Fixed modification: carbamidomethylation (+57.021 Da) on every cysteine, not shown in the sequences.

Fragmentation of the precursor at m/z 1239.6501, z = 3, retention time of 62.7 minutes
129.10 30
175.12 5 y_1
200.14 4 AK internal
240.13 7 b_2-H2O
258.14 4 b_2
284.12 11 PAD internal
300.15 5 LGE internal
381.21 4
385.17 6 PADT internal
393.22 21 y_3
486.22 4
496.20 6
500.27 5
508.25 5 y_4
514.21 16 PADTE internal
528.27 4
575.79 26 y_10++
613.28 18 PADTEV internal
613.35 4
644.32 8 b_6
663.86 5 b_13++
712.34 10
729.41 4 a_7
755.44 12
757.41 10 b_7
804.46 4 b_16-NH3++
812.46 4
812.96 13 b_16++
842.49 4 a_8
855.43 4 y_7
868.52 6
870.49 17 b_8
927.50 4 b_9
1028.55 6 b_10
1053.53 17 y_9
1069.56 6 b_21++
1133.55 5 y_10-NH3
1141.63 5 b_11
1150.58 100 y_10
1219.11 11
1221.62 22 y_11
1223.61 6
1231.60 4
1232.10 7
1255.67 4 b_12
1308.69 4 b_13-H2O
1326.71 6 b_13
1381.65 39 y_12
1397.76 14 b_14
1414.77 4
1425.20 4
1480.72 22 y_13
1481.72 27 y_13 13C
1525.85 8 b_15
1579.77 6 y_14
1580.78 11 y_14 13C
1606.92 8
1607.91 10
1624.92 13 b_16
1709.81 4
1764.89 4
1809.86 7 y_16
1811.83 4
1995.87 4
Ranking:
1. KQ(deam)SLGELIGTLNAAKVPADTEVVCAPPTAYIDFAR, 0.99
Elemental formula: C165H266N42O53S
Monoisotopic mass: 3715.9131 Da
Precursor mass error: +4.1 ppm
Matched intensity: 77%
Cleavages seen: 23 of 34
Organism: Homo sapiens
Precursor neutral mass: 3715.928 Da
Residues the ladder does not order: K1-Q2, S3-E6, P17-D19, T20-E21, P27-T28, A29-I31, F33-A34

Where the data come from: The sample analysed here came from Homo sapiens. The sample: clinical group: histologically normal; time: fetal; material: testis; extract: basic reversed-phase peptide fractionation; method: basic reversed-phase fractionation, LTQ Orbitrap Elite; fraction: 17. Digested with trypsin. The spectra were recorded with HCD fragmentation.